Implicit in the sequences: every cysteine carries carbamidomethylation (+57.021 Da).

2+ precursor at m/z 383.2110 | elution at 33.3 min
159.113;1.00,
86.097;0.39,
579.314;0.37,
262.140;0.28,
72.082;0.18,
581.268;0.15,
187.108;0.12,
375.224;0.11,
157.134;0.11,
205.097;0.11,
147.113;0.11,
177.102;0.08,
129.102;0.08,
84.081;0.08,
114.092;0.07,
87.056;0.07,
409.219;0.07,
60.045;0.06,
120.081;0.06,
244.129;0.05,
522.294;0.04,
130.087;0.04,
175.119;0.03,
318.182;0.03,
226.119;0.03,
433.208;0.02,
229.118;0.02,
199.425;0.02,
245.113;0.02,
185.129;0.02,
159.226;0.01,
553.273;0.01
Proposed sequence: SVGFIDK - 99%
PTMs: none
Calculated monoisotopic mass: 764.4069 Da
Matched intensity: 85%
Bond coverage: 5 of 6
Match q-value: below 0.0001
Protein match: Thioredoxin (trxA, A0A0B7GX02)
Position in protein: 88-94
Stretches of unproven order: S1-V2
Peaks accounted for:
159.11	a2
86.10	imm L/I
579.31	y5
262.14	y2
72.08	imm V
187.11	b2
375.22	y3
205.10	internal GF
147.11	y1
177.10	internal GF-28
129.10	y1-18
84.08	imm K-17
60.05	a1
120.08	imm F
244.13	b3
522.29	y4
130.09	y1-17
318.18	internal GFI
226.12	b3-18
433.21	internal GFID
229.12	internal ID
245.11	y2-17

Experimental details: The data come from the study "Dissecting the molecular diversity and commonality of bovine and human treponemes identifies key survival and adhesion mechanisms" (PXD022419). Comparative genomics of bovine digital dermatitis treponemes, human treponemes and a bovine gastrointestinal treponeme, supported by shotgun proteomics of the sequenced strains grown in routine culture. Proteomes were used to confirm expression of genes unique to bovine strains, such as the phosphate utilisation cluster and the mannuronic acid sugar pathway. The sample: organism: Treponema phagedenis; material: cell pellet. The proteins had been digested by trypsin. Instrument: Q Exactive.